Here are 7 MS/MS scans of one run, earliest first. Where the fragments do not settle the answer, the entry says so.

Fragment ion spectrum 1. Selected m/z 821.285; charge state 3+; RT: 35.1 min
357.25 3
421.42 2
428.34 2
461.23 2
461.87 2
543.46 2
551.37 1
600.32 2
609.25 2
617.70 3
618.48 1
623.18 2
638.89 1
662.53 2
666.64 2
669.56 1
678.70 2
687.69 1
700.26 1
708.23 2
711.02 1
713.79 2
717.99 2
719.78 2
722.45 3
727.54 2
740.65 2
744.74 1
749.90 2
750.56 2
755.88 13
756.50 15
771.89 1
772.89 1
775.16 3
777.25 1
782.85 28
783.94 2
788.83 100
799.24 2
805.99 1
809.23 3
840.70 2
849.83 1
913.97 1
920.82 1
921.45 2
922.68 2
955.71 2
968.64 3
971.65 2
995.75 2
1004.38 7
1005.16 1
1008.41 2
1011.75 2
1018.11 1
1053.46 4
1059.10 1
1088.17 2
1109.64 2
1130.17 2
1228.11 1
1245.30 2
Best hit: SGS[Phospho]EDEMKDADES[Phospho]PGS[Phospho]GDAPLK
Confidence: weak, 45%
Other candidates: S[Phospho]GSEDEMKDADES[Phospho]PGS[Phospho]GDAPLK - weak, 40%; S[Phospho]GS[Phospho]EDEMKDADESPGS[Phospho]GDAPLK - very weak, 10%
The fragments leave the site open.
Protein match: Calmegin (Clgn, P52194)
Identified fragments, assuming the first: prec-H3PO4(3+) (788.83); b19-H3PO4(2+) (1004.38); y3 (357.25); y12-H3PO4(2+) (617.70); y15-H3PO4(2+) (775.16); b13-H3PO4(2+) (722.45); b18-H3PO4(2+) (968.64); b10 (1130.17); y9(2+) (461.23); y11(2+) (609.25); y9 (921.45); b21-H3PO4(2+) (1109.64)

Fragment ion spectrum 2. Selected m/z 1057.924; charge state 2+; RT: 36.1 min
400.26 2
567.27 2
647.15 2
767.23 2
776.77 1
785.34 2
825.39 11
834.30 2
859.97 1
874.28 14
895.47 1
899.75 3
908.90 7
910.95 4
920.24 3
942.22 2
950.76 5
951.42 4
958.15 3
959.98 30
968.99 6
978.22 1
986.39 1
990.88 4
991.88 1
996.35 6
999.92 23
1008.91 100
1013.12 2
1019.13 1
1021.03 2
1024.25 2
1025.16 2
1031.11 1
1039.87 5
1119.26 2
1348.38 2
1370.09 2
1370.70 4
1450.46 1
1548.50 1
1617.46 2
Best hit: SLS[Phospho]PLS[Phospho]GTTDTKAES[Phospho]PAGR
Confidence: strong, 85%
Chemical formula: C77H134N23O40P3
Calculated monoisotopic mass: 2113.8371 Da
Matched intensity: 58%
Cleavages seen: 6 of 18
Protein match: Apoptotic chromatin condensation inducer in the nucleus (Acin1, Q9JIX8)
Identified fragments: prec-H3PO4(2+) (1008.91); y16(2+) (874.28); y16-H3PO4(2+) (825.39); y17-H3PO4(2+) (908.90); y9 (996.35); y13 (1370.70); y17(2+) (958.15); b10 (1119.26); y7 (767.23); b12 (1348.38); b15-H3PO4 (1617.46); b6-H3PO4 (647.15); b14 (1548.50); b14-H3PO4 (1450.46)

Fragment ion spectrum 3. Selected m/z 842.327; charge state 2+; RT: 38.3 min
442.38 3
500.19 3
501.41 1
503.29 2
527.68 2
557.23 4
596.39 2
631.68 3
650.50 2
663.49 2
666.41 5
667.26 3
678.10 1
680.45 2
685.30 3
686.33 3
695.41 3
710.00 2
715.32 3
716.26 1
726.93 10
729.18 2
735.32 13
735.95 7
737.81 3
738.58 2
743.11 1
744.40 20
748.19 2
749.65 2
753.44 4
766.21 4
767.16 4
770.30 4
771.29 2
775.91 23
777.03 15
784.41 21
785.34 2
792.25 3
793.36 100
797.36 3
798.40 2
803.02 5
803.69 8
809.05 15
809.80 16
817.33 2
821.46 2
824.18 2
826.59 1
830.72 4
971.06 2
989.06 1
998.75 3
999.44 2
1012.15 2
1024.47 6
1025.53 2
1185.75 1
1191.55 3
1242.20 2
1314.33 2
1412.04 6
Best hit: SS[Phospho]S[Phospho]AS[Phospho]PELKDGLPR
Confidence: weak, 50%
Other candidates: S[Phospho]SS[Phospho]AS[Phospho]PELKDGLPR - weak, 45%
The fragments leave the site open.
Protein match: Serine/arginine repetitive matrix protein 2 (Srrm2, Q8BTI8)
Identified fragments, assuming the first: prec-H3PO4(2+) (793.36); y9 (1024.47); y12-H3PO4(2+) (666.41); y5 (557.23); y10 (1191.55); y6 (685.30); y4 (442.38); y12(2+) (715.32); y11(2+) (631.68); y10(2+) (596.39); y9+i (1025.53); b12-H3PO4 (1314.33)

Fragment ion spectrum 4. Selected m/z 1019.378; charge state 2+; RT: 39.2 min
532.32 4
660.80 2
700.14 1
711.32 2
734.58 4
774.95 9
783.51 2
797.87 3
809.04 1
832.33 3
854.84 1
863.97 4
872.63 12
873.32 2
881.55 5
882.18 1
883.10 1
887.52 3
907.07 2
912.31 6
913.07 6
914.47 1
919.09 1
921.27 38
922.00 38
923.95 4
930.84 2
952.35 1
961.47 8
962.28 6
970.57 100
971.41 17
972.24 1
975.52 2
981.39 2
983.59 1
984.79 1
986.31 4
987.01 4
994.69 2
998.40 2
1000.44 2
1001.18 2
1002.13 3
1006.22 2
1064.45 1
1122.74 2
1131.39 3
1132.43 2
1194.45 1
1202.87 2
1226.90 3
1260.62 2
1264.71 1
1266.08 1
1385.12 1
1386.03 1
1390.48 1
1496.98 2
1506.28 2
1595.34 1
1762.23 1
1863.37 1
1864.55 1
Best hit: IYS[Phospho]S[Phospho]S[Phospho]EDENLKLEDR
Confidence: moderate, 80%
Identified fragments: prec-H3PO4(2+) (970.57); y13-H2O(2+) (872.63); y13(2+) (881.55); y4 (532.32); y13-H3PO4(2+) (832.33); y12(2+) (797.87); y7 (887.52); y9 (1131.39); y8-H2O (998.40); b11 (1506.28); y9+i (1132.43)

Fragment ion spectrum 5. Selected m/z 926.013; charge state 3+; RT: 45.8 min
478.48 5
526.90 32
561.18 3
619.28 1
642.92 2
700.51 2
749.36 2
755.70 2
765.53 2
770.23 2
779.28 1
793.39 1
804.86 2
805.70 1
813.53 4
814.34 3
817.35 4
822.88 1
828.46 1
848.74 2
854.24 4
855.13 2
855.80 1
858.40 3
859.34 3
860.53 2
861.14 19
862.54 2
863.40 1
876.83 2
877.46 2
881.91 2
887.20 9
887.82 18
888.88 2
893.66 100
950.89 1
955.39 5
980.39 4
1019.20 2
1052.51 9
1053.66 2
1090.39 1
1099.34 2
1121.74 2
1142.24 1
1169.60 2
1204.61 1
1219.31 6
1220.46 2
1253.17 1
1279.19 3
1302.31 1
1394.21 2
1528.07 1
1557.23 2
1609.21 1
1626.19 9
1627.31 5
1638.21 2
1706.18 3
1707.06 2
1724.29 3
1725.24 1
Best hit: NRS[Phospho]PS[Phospho]DSDMEDYS[Phospho]PPPSLSEVAR
Confidence: moderate, 70%
Other candidates: NRS[Phospho]PSDS[Phospho]DMEDYS[Phospho]PPPSLSEVAR - very weak, 15%; NRSPS[Phospho]DS[Phospho]DMEDYS[Phospho]PPPSLSEVAR - very weak, 5%
The fragments leave the site open.
Protein match: Nipped-B-like protein (Nipbl, Q6KCD5)
Identified fragments, assuming the first: prec-H3PO4(3+) (893.66); y10(2+) or b9-H3PO4(2+) (526.90); y16-H3PO4(2+) (887.82); y10 (1052.51); b7-NH3 (887.20); b13-H3PO4 (1626.19); y11 (1219.31); y9 (955.39); b13-H3PO4+i (1627.31); b6 (817.35); y17(2+) (980.39); y8 (858.40); b13 (1724.29); b10 (1279.19); y14-H2O(2+) (804.86); b11 (1394.21); y12-H3PO4(2+) (642.92); y13(2+) (749.36); b12-H2O(2+) (770.23); y10+i (1053.66); y11+i (1220.46); b13+i (1725.24)

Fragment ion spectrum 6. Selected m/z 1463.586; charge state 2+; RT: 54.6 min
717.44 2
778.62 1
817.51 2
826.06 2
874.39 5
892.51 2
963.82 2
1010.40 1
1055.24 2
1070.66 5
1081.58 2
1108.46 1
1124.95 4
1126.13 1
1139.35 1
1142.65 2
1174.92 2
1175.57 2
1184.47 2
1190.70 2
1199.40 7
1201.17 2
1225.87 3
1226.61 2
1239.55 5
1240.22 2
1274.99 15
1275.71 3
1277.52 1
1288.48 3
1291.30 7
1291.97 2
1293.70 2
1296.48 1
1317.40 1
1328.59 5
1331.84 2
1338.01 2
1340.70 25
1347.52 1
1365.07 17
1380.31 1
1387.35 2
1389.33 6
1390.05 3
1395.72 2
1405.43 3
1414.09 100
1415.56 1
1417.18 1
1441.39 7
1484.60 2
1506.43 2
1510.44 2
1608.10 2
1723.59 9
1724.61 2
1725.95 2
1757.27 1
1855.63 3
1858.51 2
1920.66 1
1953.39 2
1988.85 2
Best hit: SC[Carbamidomethyl]LLDREPVEELS[Phospho]DS[Phospho]AGEEVAEAME via the M+1 peak
Confidence: strong, 90%
Chemical formula: C112H183N29O54P2S2
Calculated monoisotopic mass: 2924.1382 Da
Matched intensity: 60%
Cleavages seen: 6 of 24
Protein match: Ribonuclease P/MRP protein subunit POP5 (Pop5, Q9DB28)
Identified fragments: prec-H3PO4(2+) (1414.09); b24-H3PO4(2+) (1340.70); b23-H3PO4(2+) (1274.99); b14 (1723.59); b10 (1199.40); b9 (1070.66); b7 (874.39); b22-H3PO4(2+) (1239.55); b11 (1328.59); b22(2+) (1288.48); y16 (1855.63); y11-H2O (1184.47); b14+i (1724.61)

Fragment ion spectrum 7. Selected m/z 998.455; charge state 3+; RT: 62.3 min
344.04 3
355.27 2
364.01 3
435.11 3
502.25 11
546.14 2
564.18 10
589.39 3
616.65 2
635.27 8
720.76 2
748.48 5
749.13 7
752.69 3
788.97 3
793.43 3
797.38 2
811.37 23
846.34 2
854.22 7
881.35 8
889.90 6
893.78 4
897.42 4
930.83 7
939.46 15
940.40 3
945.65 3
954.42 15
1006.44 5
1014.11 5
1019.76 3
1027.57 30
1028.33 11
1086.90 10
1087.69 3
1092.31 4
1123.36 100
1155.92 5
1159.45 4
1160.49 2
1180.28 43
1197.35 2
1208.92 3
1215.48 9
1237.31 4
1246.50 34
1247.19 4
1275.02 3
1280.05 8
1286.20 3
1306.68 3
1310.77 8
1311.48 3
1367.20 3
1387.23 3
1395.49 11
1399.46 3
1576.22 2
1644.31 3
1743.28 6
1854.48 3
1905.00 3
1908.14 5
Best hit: [Carbamyl]-C[Carbamidomethyl]C[Carbamidomethyl]AEANPPAC[Carbamidomethyl]YGTVLAEFQPLVEEPK
Confidence: strong, 90%
Chemical formula: C129H197N33O43S3
Calculated monoisotopic mass: 2992.3405 Da
Matched intensity: 70%
Cleavages seen: 14 of 25
Protein match: Albumin (Alb, P07724)
Identified fragments: y20(2+) (1123.36); y21(2+) (1180.28); b22(2+) (1246.50); b18(2+) (1027.57); y7 (811.37); b17(2+) (954.42); y8 (939.46); y4 (502.25); y25(2+) (1395.49); b4 (564.18); y10 or y22(2+) (1215.48); b5 (635.27); y23(2+) (1280.05); b6 (749.13); b15(2+) (854.22); b16(2+) (889.90); b13(2+) (748.48); b2 (364.01); y24-H2O(2+) (1306.68); b3 (435.11); y8+i (940.40); y7-H2O (793.43); b4-H2O (546.14); y3-H2O (355.27); b7 (846.34)

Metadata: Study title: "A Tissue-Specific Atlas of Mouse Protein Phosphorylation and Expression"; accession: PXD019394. Biological source: Mus musculus. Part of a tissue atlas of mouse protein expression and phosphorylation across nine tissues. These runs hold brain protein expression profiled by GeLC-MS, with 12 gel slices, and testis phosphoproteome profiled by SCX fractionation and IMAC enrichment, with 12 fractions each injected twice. Sample details: run type: fraction series; material: testis; extract: phosphopeptides, SCX-IMAC enrichment; fraction: 2. The sample was digested using trypsin. Peptides were fragmented with CID and the spectra were recorded on LTQ Orbitrap. The fragment scans are low resolution (about ±0.5 m/z).